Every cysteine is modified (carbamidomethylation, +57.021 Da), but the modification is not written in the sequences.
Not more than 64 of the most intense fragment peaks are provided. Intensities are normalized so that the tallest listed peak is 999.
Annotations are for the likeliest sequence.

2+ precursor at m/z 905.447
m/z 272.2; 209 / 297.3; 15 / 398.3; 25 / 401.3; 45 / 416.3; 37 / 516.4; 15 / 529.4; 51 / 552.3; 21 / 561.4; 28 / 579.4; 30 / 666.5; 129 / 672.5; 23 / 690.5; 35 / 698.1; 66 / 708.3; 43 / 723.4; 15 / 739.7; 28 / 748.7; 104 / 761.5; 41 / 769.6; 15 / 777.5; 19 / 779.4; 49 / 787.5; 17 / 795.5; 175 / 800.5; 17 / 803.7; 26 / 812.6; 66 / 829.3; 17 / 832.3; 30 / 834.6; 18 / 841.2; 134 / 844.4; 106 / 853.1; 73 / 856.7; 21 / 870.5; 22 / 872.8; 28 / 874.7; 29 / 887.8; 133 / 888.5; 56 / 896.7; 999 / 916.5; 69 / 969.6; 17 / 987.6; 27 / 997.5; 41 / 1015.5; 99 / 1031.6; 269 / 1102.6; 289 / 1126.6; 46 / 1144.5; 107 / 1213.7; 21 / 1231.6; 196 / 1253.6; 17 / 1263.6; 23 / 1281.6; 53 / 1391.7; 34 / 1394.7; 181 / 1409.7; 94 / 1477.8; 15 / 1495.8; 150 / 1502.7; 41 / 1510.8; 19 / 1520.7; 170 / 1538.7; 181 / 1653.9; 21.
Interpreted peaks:
| m/z | ion |
|---|---|
| 272.2 | y2 +PR |
| 401.3 | y3 +E |
| 529.4 | y4 +K |
| 666.5 | y5 +H |
| 795.5 | y6 +E |
| 1031.6 | y8 +HV |
| 1102.6 | y9 +A |
| 1231.6 | y10 +E |
| 1394.7 | y11 +Y |
| 1495.8 | y12 +T |
| 748.7 | y12++ |
| 812.6 | y13++ +K |
| 841.2 | y14++ +G |
| 416.3 | b4 |
| 579.4 | b5 +Y |
| 708.3 | b6 +E |
| 779.4 | b7 +A |
| 916.5 | b8 +H |
| 1015.5 | b9 +V |
| 1144.5 | b10 +E |
| 1281.6 | b11 +H |
| 1409.7 | b12 +K |
| 1538.7 | b13 +E |
| 1213.7 | y10-H2O |
| 1477.8 | y12-H2O |
| 297.3 | b3-H2O |
| 398.3 | b4-H2O |
| 561.4 | b5-H2O |
| 690.5 | b6-H2O |
| 997.5 | b9-H2O |
| 1126.6 | b10-H2O |
| 1263.6 | b11-H2O |
| 1391.7 | b12-H2O |
| 1520.7 | b13-H2O |
| 888.5 | a8 |
| 987.6 | a9 |
| 896.7 | parent-H2O++ |
Plausible peptides: {"EGKTYEAHVEHKEPR": 0.99}
PTMs: none; Cleavages seen: 13 of 14; From protein: Tripartite motif-containing protein 72 (TRIM72, A0A6J0UQD9); Position in protein: 390-404; Species: Pogona vitticeps; Measured neutral mass: 1808.879 Da; Order taken from the database: P14-R15

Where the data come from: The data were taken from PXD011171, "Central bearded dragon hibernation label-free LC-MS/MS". Taxon: Pogona vitticeps. The protease used was trypsin. Source instrument: Orbitrap Fusion Lumos. Low-resolution MS/MS; allow 0.5 m/z on fragment masses.